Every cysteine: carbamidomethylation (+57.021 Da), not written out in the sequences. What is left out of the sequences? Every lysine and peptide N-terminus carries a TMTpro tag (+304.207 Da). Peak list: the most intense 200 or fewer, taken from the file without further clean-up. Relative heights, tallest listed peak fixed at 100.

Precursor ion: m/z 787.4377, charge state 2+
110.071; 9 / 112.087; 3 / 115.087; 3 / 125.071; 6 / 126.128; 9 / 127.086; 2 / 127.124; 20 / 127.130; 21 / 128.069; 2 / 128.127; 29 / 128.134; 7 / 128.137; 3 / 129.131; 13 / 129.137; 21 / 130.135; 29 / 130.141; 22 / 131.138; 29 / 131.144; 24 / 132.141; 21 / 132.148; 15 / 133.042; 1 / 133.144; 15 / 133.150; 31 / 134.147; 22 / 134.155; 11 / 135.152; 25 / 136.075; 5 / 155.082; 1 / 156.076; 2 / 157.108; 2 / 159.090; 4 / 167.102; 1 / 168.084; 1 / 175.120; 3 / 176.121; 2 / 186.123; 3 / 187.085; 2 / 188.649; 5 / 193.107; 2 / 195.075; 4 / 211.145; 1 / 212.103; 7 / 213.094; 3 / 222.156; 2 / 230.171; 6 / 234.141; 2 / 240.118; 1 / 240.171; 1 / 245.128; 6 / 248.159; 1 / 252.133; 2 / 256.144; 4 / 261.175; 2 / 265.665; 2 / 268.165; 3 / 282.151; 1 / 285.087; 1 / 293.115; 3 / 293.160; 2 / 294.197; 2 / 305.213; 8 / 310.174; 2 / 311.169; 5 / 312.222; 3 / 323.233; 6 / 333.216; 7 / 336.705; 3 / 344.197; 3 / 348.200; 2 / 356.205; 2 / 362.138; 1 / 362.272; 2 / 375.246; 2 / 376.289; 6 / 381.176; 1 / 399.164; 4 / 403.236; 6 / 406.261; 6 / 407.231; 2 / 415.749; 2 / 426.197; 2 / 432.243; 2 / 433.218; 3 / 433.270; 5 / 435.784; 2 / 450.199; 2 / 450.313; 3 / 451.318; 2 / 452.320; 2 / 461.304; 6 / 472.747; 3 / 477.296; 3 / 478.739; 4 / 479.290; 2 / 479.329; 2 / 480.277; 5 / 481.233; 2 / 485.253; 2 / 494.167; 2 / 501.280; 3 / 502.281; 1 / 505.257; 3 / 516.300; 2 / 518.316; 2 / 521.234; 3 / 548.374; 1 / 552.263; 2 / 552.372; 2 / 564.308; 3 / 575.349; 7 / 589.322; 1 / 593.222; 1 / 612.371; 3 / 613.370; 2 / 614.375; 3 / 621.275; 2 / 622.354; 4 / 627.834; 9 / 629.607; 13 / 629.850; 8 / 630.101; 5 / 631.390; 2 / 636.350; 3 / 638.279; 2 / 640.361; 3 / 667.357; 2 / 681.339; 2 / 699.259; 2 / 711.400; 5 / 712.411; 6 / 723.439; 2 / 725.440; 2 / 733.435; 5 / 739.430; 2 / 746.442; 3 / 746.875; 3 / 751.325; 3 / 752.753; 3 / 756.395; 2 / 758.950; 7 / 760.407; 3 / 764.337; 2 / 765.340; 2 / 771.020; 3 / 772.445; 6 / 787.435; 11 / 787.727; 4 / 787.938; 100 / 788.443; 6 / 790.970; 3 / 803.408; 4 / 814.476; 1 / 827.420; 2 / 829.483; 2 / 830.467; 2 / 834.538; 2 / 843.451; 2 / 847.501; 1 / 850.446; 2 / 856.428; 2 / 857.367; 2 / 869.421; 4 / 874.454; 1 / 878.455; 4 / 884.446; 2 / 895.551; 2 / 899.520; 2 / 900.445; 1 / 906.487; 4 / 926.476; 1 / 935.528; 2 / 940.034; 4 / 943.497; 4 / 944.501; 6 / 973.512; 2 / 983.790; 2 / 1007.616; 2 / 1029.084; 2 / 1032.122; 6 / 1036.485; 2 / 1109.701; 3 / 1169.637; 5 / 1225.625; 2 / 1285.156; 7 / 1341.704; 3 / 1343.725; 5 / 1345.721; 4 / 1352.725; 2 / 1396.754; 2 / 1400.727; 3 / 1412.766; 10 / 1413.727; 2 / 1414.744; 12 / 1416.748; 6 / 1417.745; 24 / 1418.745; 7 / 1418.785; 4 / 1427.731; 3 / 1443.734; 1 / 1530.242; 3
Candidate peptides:
1) TAYAMTIPFVR	favoured
Observed mass: 1572.861 Da
Explained peaks: 133.150 (tag reporter) | 131.138 (tag reporter) | 128.127 (tag reporter) | 130.135 (tag reporter) | 135.152 (tag reporter) | 131.144 (tag reporter) | 130.141 (tag reporter) | 134.147 (tag reporter) | 129.137 (tag reporter) | 127.130 (tag reporter) | 132.141 (tag reporter) | 127.124 (tag reporter) | 133.144 (tag reporter) | 132.148 (tag reporter) | 129.131 (tag reporter) | 134.155 (tag reporter) | 787.435 (parent^2) | 126.128 (tag reporter) | 305.213 (tag ion) | 128.134 (tag reporter) | 406.261 (b1) | 136.075 (immonium Y) | 711.400 (b4) | 622.354 (b3-18) | 943.497 (b6) | 477.296 (b2) | 128.137 (tag reporter) | 112.087 (immonium R-17) | 612.371 (a3) | 640.361 (b3) | 175.120 (y1) | 614.375 (y5-17) | 501.280 (y4-17) | 613.370 (a3 iso1) | 518.316 (y4) | 157.108 (y1-18) | 631.390 (y5) | 432.243 (y7^2) | 502.281 (y4-17 iso1)

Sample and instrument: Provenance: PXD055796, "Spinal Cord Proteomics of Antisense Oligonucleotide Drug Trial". The sample material stems from Homo sapiens. Experimental condition: run type: fraction series; material: spinal cord tissue; extract: high-pH reversed-phase peptide fraction; fraction: 25. Enzyme: trypsin. The mass spectrometer used was Orbitrap Astral, with HCD as the fragmentation method.